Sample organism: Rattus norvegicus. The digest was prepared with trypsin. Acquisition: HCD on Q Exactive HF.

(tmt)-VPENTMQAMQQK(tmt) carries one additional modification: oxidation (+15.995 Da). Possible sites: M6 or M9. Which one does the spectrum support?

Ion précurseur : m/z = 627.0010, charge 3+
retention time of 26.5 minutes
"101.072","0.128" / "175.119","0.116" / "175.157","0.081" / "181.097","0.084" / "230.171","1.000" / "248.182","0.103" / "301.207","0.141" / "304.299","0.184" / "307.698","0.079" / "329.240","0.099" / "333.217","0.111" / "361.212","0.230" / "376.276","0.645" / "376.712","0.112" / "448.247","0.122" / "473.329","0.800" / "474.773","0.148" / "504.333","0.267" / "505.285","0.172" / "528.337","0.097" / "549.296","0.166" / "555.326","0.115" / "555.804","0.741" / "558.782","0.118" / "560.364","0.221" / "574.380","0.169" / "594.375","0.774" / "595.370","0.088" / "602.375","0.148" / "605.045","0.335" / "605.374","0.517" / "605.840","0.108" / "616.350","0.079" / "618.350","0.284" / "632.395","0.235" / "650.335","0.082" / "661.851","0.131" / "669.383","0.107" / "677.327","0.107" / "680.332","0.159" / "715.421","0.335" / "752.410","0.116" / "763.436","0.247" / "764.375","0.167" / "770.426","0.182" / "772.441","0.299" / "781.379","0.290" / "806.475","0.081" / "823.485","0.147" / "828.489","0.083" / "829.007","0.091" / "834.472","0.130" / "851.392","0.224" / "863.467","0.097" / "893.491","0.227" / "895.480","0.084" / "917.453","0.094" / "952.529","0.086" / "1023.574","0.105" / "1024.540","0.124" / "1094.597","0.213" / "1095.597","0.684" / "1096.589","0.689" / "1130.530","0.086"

(tmt)-VPENTM(ox)QAMQQK(tmt), modified at M6. Modification at M6 explains y4 at 763.436, y5 at 834.472 and b6 at 917.453; modification at M9 does not.

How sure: 99%
Fragment assignments: 101.072 = immonium Q; 230.171 = tag ion; 329.240 = b1; 376.276 = y1; 504.333 = y2; 555.326 = b3; 632.395 = y3; 669.383 = b4; 752.410 = b5-18; 763.436 = y4; 770.426 = b5; 834.472 = y5; 917.453 = b6